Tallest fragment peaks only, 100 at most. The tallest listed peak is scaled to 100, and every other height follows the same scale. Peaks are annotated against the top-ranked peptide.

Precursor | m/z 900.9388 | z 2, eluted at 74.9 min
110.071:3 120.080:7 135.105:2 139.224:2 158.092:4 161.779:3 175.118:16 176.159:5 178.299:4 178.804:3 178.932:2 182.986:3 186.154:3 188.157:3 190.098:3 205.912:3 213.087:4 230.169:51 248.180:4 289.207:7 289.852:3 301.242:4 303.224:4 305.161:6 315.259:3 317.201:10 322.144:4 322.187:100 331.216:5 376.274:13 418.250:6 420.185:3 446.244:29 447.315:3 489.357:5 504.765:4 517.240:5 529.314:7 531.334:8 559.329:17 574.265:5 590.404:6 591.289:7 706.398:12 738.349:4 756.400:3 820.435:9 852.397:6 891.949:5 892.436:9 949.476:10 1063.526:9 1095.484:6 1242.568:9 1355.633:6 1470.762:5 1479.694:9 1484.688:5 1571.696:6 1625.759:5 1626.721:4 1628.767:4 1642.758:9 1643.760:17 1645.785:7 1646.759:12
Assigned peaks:
120.080	imm(F)
158.092	y1-NH3
175.118	y1
213.087	int PD
230.169	tag ion
289.207	a1
305.161	y2-NH3
317.201	b1
322.187	y2
418.250	a2
420.185	y3-NH3
446.244	b2
517.240	y4-NH3
531.334	a3
559.329	b3
574.265	y5-NH3
591.289	y5
706.398	b4
738.349	y6
820.435	b5
852.397	y7
892.436	precursor-NH3++
949.476	b6
1063.526	b7
1095.484	y9
1242.568	y10
1355.633	y11
1479.694	b11
1484.688	y12
Putative peptide: [TMT6plex]-SEIFNENFGPDFR - very high
Modified residues: a TMT 6/10/11-plex tag on the N-terminus
Elemental formula: C79[13C]4H118N19[15N]O25
Monoisotopic mass: 1799.8682 Da
Explained intensity: 67%
Cleavages seen: 10 of 12
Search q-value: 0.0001

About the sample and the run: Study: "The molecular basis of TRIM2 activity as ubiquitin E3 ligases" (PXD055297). Species in the dataset: Homo sapiens and Mus musculus. Recorded for this sample: method: TMT isobaric labelling, high pH reversed-phase fractionation, nanoLC-MS/MS DDA; fraction: fraction 11. The protein sample was treated with trypsin for digestion. Fragmentation was done with HCD.